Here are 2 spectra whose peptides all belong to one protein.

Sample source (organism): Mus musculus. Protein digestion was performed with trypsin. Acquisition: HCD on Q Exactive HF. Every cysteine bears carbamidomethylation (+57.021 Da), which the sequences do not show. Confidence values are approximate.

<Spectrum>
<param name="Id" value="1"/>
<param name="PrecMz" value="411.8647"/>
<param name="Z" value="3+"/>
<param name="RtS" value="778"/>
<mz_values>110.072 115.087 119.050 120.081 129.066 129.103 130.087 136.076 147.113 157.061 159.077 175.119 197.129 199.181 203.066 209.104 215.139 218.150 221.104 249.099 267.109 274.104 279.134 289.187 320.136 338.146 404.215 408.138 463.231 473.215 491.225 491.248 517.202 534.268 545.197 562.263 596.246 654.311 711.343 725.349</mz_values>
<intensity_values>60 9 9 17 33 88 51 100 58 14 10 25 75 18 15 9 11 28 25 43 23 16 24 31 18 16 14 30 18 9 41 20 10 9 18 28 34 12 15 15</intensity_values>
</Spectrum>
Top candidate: EIEHAYSDAAK
Probability correct: 99%
Alternatives: nothing close
Annotation: {"Imm-H": 110.072, "y1-H2O": 129.103, "y1-NH3": 130.087, "Imm-Y": 136.076, "y1": 147.113, "internal SD": 203.066, "internal HA": 209.104, "a2": 215.139, "y2": 218.150, "internal EH-H2O": 249.099, "internal EH": 267.109, "internal SDA": 274.104, "y3": 289.187, "internal EHA-H2O": 320.136, "internal EHA": 338.146, "y4": 404.215, "b4-H2O": 491.225, "y5": 491.248, "b5-H2O": 562.263, "y6": 654.311, "y7": 725.349}

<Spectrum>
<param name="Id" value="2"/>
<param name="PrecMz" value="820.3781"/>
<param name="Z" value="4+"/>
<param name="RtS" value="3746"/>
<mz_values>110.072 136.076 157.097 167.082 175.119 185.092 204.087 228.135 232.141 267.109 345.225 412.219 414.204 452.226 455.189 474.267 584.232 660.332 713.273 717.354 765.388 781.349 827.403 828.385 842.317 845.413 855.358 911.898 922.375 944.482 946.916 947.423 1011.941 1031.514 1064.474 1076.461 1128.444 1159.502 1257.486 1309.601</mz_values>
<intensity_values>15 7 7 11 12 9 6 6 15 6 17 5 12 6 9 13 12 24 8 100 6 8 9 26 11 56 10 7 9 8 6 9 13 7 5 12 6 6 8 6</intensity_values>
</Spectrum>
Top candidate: STEHEEESQAELSNHLAEEPSVQGGEELGR
Probability correct: 99%
Alternatives: nothing close
Annotation: {"Imm-H": 110.072, "internal PS-CO": 157.097, "internal PS-H2O": 167.082, "y1": 175.119, "internal PS": 185.092, "internal VQ": 228.135, "y2": 232.141, "internal EH": 267.109, "y3": 345.225, "internal PSVQ": 412.219, "y8-H2O 2+": 414.204, "internal LSNH": 452.226, "b4": 455.189, "y4": 474.267, "b5": 584.232, "y6": 660.332, "b6": 713.273, "y7": 717.354, "y8-H2O": 827.403, "y8-NH3": 828.385, "b7": 842.317, "y8": 845.413, "y9": 944.482, "b17 2+": 946.916, "b17 2+ iso1": 947.423, "y10": 1031.514, "b10": 1128.444, "b11": 1257.486}

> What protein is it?
Chloride intracellular channel protein 6 (Clic6, Q8BHB9).

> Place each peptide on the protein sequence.
STEHEEESQAELSNHLAEEPSVQGGEELGR (312-341), EIEHAYSDAAK (583-593).

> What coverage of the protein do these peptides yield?
Coverage by residue: 41 of 596 (7%).